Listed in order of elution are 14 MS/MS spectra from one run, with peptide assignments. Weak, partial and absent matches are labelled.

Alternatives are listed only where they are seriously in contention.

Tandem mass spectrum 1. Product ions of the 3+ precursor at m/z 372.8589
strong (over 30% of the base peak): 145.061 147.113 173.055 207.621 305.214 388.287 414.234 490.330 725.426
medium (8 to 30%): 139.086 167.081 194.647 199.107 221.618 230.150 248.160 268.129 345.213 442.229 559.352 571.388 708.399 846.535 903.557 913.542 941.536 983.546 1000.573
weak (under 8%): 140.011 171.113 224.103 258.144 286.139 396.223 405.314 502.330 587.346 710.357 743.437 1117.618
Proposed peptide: not identified

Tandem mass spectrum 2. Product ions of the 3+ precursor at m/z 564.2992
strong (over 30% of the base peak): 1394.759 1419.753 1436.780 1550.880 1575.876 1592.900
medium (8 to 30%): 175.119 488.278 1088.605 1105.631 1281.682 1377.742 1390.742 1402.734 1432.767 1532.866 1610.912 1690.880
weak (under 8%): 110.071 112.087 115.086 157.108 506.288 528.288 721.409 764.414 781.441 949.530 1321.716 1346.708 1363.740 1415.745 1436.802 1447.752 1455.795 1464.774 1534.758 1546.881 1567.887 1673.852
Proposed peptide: (tmtpro)-GGS(ph)PARPRPQQR
Confidence: 90%
Could also be: none
Precursor mass error: +0.5 ppm
Cleavages seen: 4 of 11
From protein: Leucine-rich repeat and fibronectin type III domain-containing protein 1 (Lrfn1, P0C7J6)
Fragment matches: 112.087 imm(R-NH3) | 157.108 y1-H2O | 175.119 y1 | 488.278 b3-H3PO4 | 528.288 y4 | 764.414 y6-NH3 | 781.441 y6 | 1088.605 y9-NH3 | 1105.631 y9 | 1690.880 p

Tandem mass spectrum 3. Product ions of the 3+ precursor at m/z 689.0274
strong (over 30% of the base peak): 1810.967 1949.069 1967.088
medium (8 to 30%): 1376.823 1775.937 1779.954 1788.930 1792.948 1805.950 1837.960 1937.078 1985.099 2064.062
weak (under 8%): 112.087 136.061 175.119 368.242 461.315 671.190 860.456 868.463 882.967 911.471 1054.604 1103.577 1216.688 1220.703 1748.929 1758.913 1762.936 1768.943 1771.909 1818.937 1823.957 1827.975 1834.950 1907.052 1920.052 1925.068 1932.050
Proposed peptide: (tmtpro)-RQPSS(ph)SSSEK(tmtpro)QR
Confidence: 15%
Could also be: (tmtpro)-RQPSSS(ph)SSEK(tmtpro)QR, probability 15%; (tmtpro)-RQPSSSSS(ph)EK(tmtpro)QR, probability 15%; (tmtpro)-RQPSSSS(ph)SEK(tmtpro)QR, probability 15%
Localization is not certain.
Fragment matches for the first candidate: 112.087 imm(R-NH3) | 175.119 y1 | 368.242 y3²⁺ | 461.315 b1 | 1103.577 b8-H3PO4 | 1792.948 b11-H3PO4

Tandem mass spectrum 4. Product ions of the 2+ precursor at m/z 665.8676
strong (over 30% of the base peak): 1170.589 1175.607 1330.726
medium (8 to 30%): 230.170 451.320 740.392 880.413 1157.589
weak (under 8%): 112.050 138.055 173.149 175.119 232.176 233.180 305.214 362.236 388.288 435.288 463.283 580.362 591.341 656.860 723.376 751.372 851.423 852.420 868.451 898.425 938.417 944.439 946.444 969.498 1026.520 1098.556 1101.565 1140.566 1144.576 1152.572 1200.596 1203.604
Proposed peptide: unidentified

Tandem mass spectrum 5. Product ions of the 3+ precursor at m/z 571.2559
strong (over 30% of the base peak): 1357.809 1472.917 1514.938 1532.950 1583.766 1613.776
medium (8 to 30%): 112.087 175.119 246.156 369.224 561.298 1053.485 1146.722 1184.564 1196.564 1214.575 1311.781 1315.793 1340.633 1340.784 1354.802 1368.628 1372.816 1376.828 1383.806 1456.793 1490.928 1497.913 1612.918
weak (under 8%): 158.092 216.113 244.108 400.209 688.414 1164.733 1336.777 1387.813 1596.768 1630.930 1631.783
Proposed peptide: unassigned

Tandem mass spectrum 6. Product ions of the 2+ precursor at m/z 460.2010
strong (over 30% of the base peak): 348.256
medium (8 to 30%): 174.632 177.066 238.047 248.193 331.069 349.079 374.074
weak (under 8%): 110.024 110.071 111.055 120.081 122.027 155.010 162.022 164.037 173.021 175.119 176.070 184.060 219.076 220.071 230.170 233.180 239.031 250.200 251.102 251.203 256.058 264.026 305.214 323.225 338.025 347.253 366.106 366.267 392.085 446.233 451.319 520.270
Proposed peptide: unidentified

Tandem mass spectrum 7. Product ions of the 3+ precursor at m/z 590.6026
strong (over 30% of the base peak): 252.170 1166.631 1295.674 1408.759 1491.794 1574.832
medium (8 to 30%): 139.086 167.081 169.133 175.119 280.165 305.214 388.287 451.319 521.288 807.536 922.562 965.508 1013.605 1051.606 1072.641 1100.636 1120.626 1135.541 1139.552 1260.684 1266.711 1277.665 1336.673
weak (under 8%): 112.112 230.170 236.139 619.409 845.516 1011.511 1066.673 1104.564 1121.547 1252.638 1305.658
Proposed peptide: not identified

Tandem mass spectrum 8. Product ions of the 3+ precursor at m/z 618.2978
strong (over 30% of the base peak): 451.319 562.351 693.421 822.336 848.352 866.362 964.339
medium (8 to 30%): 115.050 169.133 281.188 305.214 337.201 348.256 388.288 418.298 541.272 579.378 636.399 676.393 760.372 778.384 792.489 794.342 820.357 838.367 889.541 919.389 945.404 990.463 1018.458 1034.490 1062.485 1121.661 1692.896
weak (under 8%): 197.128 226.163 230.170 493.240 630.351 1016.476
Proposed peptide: not identified

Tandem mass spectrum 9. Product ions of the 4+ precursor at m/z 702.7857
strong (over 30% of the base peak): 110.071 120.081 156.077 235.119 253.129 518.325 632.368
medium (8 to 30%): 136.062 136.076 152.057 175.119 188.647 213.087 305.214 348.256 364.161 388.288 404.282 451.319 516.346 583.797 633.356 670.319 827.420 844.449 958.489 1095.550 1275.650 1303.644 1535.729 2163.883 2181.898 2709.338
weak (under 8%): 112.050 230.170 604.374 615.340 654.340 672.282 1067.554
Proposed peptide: unassigned

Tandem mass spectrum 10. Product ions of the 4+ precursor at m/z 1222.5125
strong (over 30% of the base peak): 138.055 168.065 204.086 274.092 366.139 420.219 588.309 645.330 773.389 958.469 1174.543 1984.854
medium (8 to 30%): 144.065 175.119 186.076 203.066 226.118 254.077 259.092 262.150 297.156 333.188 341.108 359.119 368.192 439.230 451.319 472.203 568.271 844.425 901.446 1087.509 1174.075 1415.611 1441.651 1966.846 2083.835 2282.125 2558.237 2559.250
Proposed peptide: unidentified

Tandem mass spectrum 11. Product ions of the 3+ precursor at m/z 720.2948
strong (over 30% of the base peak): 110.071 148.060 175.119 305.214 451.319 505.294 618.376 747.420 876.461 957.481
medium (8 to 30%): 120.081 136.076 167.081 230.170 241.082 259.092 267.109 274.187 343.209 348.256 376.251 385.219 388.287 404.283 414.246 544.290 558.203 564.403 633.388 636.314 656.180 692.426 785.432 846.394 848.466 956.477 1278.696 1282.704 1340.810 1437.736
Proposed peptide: not identified

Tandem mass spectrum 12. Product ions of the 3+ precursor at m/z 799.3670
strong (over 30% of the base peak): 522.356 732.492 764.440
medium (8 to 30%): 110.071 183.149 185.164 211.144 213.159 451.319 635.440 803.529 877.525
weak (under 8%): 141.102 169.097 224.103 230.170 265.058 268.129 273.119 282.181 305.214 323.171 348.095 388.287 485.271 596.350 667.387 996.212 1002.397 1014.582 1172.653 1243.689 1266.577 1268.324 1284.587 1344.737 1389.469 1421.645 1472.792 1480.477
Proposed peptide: no reliable match

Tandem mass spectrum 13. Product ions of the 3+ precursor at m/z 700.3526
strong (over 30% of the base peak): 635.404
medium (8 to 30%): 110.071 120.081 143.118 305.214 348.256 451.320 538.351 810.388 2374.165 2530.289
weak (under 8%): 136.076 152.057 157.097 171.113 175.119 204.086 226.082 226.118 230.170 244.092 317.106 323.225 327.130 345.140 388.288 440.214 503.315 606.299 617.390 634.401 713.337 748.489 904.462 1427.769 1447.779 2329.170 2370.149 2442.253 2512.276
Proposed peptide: no peptide assigned

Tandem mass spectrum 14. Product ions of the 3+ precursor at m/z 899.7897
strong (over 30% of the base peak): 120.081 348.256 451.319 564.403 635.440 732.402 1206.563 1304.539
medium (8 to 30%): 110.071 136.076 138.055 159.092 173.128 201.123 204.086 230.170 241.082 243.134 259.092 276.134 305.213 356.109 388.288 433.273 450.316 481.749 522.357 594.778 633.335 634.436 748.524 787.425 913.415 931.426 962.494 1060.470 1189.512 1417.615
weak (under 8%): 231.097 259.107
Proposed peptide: no reliable match

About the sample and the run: The sample derives from Rattus norvegicus. Recorded for this sample: material: hippocampus; time: aged (70 weeks old at start); extract: phosphopeptide enrichment; tmt mix: ethanol gavage and water gavage rats; fraction: 11. Enzyme used for proteolysis: trypsin. Measurements were performed with Q Exactive HF as the instrument.